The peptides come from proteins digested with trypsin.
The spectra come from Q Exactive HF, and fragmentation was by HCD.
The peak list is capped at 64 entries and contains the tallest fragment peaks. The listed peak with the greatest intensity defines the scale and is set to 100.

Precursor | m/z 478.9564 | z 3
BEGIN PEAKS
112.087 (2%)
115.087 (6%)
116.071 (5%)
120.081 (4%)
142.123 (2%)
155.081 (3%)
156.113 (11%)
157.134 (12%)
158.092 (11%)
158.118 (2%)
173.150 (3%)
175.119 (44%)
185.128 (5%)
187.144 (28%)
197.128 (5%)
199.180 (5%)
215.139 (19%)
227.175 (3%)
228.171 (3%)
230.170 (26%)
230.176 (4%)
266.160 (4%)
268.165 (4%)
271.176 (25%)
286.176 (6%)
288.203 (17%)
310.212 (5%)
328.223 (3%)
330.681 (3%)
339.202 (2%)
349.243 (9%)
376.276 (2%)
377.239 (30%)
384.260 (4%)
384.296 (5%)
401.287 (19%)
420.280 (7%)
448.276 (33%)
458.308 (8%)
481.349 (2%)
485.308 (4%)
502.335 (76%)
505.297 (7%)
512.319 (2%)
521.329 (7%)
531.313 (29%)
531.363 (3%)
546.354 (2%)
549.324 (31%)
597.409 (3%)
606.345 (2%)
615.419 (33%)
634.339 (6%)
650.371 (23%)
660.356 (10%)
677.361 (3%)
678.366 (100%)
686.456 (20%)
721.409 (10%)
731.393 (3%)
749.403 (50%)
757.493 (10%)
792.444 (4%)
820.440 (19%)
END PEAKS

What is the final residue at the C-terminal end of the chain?
The residue is arginine (R).

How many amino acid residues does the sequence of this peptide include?
11 amino acid residues.

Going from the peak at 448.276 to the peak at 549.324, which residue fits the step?
Here the gap is 101.048, a match for threonine (T) with its residue mass of 101.048.

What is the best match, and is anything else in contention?
(+229.16)-FATEAAITILR - almost certain, 99%

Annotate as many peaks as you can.
- Imm-R-17, 112.087
- Imm-F, 120.081
- int(AI-28), 157.134
- y1-17, 158.092
- y1, 175.119
- int(AI), 185.128
- int(IT-28), 187.144
- int(IT-18), 197.128
- int(IL-28), 199.180
- int(IT), 215.139
- int(IL), 227.175
- intact tag, 230.170
- int(AIT-18), 268.165
- y2-17, 271.176
- int(AIT), 286.176
- y2, 288.203
- int(ITI-18), 310.212
- int(ITI), 328.223
- a1, 349.243
- b1, 377.239
- y3-17, 384.260
- y3, 401.287
- a2, 420.280
- b2, 448.276
- y4-17, 485.308
- y4, 502.335
- a3, 521.329
- b3-18, 531.313
- b3, 549.324
- y5-18, 597.409
- y5, 615.419
- a4, 650.371
- b4-18, 660.356
- b4, 678.366
- y6, 686.456
- a5, 721.409
- b5-18, 731.393
- b5, 749.403
- y7, 757.493
- a6, 792.444
- b6, 820.440